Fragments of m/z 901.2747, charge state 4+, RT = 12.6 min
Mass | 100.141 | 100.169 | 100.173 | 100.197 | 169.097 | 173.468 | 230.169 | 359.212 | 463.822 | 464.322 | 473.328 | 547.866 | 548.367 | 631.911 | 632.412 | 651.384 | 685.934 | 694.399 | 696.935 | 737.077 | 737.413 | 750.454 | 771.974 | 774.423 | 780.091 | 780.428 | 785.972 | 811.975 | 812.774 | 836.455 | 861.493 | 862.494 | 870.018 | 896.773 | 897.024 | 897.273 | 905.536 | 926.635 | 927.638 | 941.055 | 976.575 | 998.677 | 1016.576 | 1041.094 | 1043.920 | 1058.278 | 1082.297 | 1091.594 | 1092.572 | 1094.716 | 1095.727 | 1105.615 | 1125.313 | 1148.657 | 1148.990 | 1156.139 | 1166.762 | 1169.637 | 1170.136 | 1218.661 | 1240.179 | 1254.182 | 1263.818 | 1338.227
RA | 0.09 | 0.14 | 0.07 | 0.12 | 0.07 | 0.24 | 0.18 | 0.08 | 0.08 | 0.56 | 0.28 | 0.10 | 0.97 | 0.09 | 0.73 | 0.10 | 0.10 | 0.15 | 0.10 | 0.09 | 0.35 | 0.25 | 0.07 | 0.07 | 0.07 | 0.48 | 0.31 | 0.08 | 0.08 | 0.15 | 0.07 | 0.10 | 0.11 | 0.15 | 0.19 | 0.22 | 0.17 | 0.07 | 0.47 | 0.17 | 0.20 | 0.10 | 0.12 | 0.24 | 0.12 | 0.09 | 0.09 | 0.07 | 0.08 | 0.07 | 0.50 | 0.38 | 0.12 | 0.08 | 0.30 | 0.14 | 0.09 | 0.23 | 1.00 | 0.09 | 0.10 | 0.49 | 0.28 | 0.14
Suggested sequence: [+229.1629]-EAPK[+229.1629]K[+229.1629]EEAPAAAAEEEPAPAPK[+229.1629]PK[+229.1629]
How sure: confident, 99%
Mods: a TMT 6/10/11-plex tag on the N-terminus, a TMT 6/10/11-plex tag on K4, a TMT 6/10/11-plex tag on K5, a TMT 6/10/11-plex tag on K22 and a TMT 6/10/11-plex tag on K24 | Formula: C148[13C]20H274N33[15N]5O47 | Calculated mass: 3601.0741 Da | Mass error: -1.2 ppm | Matched intensity: 79% | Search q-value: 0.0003 | Protein: Elongation factor 1-gamma-like protein (CTHT_0067860, G0SGX0) | Protein positions: 231-254 | Species: Chaetomium thermophilum | Residues the ladder does not order: P3-E6, P9-A10, P21-K22, P23-K24
Peak assignments: 473.328 (y2); 927.638 (y4); 464.322 (y4++); 998.677 (y5); 1095.727 (y6); 548.367 (y6++); 1166.762 (y7); 1263.818 (y8); 632.412 (y8++); 696.935 (y9++); 861.493 (y12++); 1016.576 (y16++); 1058.278 (y22+++); 359.212 (b1); 685.934 (b6++); 750.454 (b7++); 785.972 (b8++); 870.018 (b10++); 905.536 (b11++); 941.055 (b12++); 976.575 (b13++); 651.384 (b13+++); 1041.094 (b14++); 694.399 (b14+++); 1105.615 (b15++); 737.413 (b15+++); 1170.136 (b16++); 780.428 (b16+++); 1218.661 (b17++); 812.774 (b17+++); 1254.182 (b18++); 836.455 (b18+++); 1338.227 (b20++); 1043.920 (b22+++); 896.773 (prec-H2O++++); 169.097 (int. AP); 230.169 (tag ion); 897.024 (prec-H2O++++ isotope); 897.273 (prec-H2O++++ 2nd isotope)

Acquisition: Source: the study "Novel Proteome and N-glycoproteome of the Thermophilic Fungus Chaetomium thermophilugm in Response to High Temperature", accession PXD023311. Material from Thermochaetoides thermophila was analysed. Sample conditions: strain: CGMCC 3.17990; material: mycelium; medium: CCM medium; time: 3 days growth; temperature: 30, 50 and 55 °C mixed in one TMT set; fraction: 11. Peptides were generated by digestion with trypsin. MS/MS on Q Exactive Plus, fragmentation by HCD.